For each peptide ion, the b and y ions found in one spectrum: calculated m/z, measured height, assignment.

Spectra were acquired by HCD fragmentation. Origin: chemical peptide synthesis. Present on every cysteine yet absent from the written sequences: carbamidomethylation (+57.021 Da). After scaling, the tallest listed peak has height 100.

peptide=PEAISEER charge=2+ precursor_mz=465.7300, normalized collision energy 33
```
• 175.119 17 y1
• 227.103 53 b2
• 298.140 34 b3
• 304.162 23 y2
• 411.224 2 b4
• 433.204 4 y3
• 520.236 37 y4
• 633.320 26 y5
• 704.357 100 y6
• 833.400 62 y7
```

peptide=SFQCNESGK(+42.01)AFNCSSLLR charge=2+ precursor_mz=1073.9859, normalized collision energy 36
```
• 175.119 43 y1
• 235.108 21 b2
• 288.203 16 y2
• 363.166 9 b3
• 401.287 9 y3
• 488.319 8 y4
• 575.351 20 y5
• 735.382 26 y6
• 849.425 48 y7
• 996.493 65 y8
• 1067.530 100 y9
• 1237.636 10 y10
• 1294.657 53 y11
• 1381.689 78 y12
• 1510.732 25 y13
• 1624.775 20 y14
```

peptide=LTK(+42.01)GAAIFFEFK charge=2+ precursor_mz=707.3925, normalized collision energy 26
```
• 147.113 4 y1
• 215.139 13 b2
• 294.181 15 y2
• 385.245 7 b3
• 423.224 7 y3
• 442.266 4 b4
• 513.303 4 b5
• 570.292 11 y4
• 584.340 6 b6
• 600.327 82 y10(2+)
• 650.850 45 y11(2+)
• 697.424 4 b7
• 717.361 28 y5
• 830.445 21 y6
• 844.493 2 b8
• 901.482 31 y7
• 972.519 20 y8
• 1029.540 100 y9
• 1120.604 1 b10
• 1199.646 37 y10
• 1300.694 3 y11
```

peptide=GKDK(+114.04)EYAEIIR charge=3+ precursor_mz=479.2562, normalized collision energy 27
```
• 175.119 13 y1
• 186.124 7 b2
• 201.147 2 y3(2+)
• 272.148 2 b4(2+)
• 288.203 21 y2
• 301.151 5 b3
• 301.187 6 y5(2+)
• 336.669 8 b5(2+)
• 382.719 7 y6(2+)
• 401.287 48 y3
• 418.201 12 b6(2+)
• 453.719 10 b7(2+)
• 518.241 4 b8(2+)
• 530.330 100 y4
• 543.289 9 b4
• 568.309 2 y8(2+)
• 574.783 1 b9(2+)
• 601.367 91 y5
• 625.822 3 y9(2+)
• 672.331 31 b5
• 689.870 3 y10(2+)
• 764.430 25 y6
• 835.394 15 b6
• 893.473 5 y7
• 906.432 7 b7
• 1035.474 5 b8
```

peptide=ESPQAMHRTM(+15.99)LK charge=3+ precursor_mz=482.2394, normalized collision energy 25
```
• 147.113 2 y1
• 217.082 9 b2
• 332.694 2 y5(2+)
• 401.224 6 y6(2+)
• 466.744 14 y7(2+)
• 502.262 32 y8(2+)
• 566.292 17 y9(2+)
• 614.818 100 y10(2+)
• 649.803 3 b11(2+)
• 658.334 6 y11(2+)
```

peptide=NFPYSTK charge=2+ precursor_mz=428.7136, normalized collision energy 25
```
• 147.113 2 y1
• 248.160 2 y2
• 262.119 10 b2
• 298.158 20 y5(2+)
• 335.193 10 y3
• 371.692 4 y6(2+)
• 498.256 15 y4
• 595.309 100 y5
• 742.377 2 y6
```